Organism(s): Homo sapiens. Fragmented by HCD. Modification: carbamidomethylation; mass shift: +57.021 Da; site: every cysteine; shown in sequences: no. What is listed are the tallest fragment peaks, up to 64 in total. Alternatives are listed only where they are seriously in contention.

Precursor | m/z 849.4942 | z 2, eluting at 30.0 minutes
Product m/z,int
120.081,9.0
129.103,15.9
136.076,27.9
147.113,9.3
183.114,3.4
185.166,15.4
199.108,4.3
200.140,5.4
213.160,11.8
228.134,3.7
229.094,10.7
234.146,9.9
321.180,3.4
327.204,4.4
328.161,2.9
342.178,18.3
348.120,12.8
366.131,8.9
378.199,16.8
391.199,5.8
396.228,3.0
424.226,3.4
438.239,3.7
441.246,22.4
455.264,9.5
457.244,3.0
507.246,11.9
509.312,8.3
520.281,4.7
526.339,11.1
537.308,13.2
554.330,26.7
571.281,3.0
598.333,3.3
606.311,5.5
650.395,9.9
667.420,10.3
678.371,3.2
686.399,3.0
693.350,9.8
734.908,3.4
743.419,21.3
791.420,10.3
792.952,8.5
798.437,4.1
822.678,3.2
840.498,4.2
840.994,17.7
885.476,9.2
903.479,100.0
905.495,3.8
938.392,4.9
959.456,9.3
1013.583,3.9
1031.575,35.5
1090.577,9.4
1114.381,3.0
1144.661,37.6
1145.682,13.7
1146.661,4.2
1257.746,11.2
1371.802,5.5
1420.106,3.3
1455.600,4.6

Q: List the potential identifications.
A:
1. IVNNLLKPISVEGSSK (near certain)

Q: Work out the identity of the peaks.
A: 147.113 is y1+, 234.146 is y2+, 321.180 is y3+, 378.199 is y4+, 507.246 is y5+, 606.311 is y6+, 693.350 is y7+, 903.479 is y9+, 1031.575 is y10+, 1144.661 is y11+, 1257.746 is y12+, 1371.802 is y13+, 686.399 is y13++, 743.419 is y14++, 792.952 is y15++, 213.160 is b2+, 327.204 is b3+, 441.246 is b4+, 554.330 is b5+, 667.420 is b6+, 129.103 is y1-H2O+, 885.476 is y9-H2O+, 734.908 is y14-NH3++, 424.226 is b4-NH3+, 537.308 is b5-NH3+, 650.395 is b6-NH3+, 185.166 is a2+, 526.339 is a5+, 840.498 is parent-H2O++, 840.994 is parent-NH3++, 200.140 is int(NL-CO), 228.134 is int(NL), 229.094 is int(NN), 328.161 is int(VNN), 342.178 is int(NNL), 455.264 is int(NNLL)

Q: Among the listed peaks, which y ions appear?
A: y1, y2, y3, y4, y5, y6, y7, y9, y10, y11, y12, y13, y14 and y15.

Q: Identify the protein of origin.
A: Calcyclin-binding protein (CACYBP, Q9HB71), residues 128 to 143.

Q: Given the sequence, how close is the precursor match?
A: A theoretical m/z of 849.4934 puts the error at +0.9 ppm.

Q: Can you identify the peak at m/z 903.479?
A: m/z 903.479 is assigned as y9+, that is, the last 9 residues (PISVEGSSK), charge 1+.